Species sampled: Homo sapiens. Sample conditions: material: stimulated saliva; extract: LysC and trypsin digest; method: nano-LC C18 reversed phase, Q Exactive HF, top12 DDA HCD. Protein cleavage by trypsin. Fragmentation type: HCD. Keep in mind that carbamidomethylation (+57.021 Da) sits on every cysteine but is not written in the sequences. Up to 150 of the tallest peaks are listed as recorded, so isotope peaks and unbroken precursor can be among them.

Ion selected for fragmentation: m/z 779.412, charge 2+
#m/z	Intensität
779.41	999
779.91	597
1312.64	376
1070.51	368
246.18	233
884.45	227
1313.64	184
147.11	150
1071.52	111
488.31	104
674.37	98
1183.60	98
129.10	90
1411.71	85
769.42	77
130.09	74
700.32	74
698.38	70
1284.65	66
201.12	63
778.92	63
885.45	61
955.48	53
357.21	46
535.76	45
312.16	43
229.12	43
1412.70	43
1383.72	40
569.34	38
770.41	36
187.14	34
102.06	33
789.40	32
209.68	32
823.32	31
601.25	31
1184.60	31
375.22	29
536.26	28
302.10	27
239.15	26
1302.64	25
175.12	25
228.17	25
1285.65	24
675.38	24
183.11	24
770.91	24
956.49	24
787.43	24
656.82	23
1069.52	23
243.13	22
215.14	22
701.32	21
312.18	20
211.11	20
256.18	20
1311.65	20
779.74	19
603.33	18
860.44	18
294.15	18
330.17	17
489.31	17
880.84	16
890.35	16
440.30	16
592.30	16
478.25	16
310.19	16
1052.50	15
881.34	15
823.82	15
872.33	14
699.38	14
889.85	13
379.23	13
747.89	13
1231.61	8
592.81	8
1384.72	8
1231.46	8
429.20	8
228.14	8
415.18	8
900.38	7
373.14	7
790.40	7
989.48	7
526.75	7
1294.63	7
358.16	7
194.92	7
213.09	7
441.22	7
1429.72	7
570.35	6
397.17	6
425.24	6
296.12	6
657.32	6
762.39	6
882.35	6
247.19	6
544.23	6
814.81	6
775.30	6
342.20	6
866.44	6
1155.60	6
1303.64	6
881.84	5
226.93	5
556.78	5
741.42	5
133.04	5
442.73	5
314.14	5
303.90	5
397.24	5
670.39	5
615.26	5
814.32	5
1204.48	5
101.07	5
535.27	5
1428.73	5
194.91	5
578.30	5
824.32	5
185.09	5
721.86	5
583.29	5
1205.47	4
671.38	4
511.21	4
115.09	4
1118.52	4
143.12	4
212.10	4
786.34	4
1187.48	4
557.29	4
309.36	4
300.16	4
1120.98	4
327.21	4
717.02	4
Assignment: VRALEEAN[+0.9840]ADLEVK, probability 99%
Molecular formula: C66H112N18O25
Monoisotopic mass: 1556.8046 Da
Intensity explained: 84%
Bonds covered: 12 of 13
Order not fixed by the main ion series: V1-R2
Peak identities: [(147.11, "y1+"), (246.18, "y2+"), (375.22, "y3+"), (488.31, "y4+"), (603.33, "y5+"), (674.37, "y6+"), (789.40, "y7+"), (860.44, "y8+"), (989.48, "y9+"), (1118.52, "y10+"), (1231.61, "y11+"), (1302.64, "y12+"), (256.18, "b2+"), (327.21, "b3+"), (440.30, "b4+"), (569.34, "b5+"), (698.38, "b6+"), (769.42, "b7+"), (884.45, "b8+"), (442.73, "b8++"), (955.48, "b9+"), (478.25, "b9++"), (1070.51, "b10+"), (535.76, "b10++"), (1183.60, "b11+"), (592.30, "b11++"), (1312.64, "b12+"), (656.82, "b12++"), (1411.71, "b13+"), (129.10, "y1-H2O+"), (130.09, "y1-NH3+"), (228.17, "y2-H2O+"), (357.21, "y3-H2O+"), (239.15, "b2-NH3+"), (310.19, "b3-NH3+"), (866.44, "b8-H2O+"), (1052.50, "b10-H2O+"), (526.75, "b10-H2O++"), (583.29, "b11-H2O++"), (1294.63, "b12-H2O+"), (670.39, "a6+"), (741.42, "a7+"), (1155.60, "a11+"), (1284.65, "a12+"), (1383.72, "a13+"), (779.41, "precursor++"), (201.12, "internal-DL-CO"), (215.14, "internal-LE-CO"), (229.12, "internal-DL"), (243.13, "internal-LE"), (300.16, "internal-ADL"), (302.10, "internal-N[+0.9840]AD"), (342.20, "internal-LEV"), (358.16, "internal-DLE"), (373.14, "internal-AN[+0.9840]AD"), (415.18, "internal-N[+0.9840]ADL"), (429.20, "internal-ADLE"), (102.06, "imm. E"), (247.19, "y2+ M+1"), (489.31, "y4+ M+1"), (536.26, "b10++ M+1"), (570.35, "b5+ M+1"), (592.81, "b11++ M+1"), (657.32, "b12++ M+1"), (675.38, "y6+ M+1"), (699.38, "b6+ M+1"), (779.91, "precursor++ M+1"), (790.40, "y7+ M+1"), (885.45, "b8+ M+1"), (956.49, "b9+ M+1"), (1071.52, "b10+ M+1"), (1184.60, "b11+ M+1"), (1285.65, "a12+ M+1"), (1303.64, "y12+ M+1"), (1313.64, "b12+ M+1"), (1384.72, "a13+ M+1"), (1412.70, "b13+ M+1")]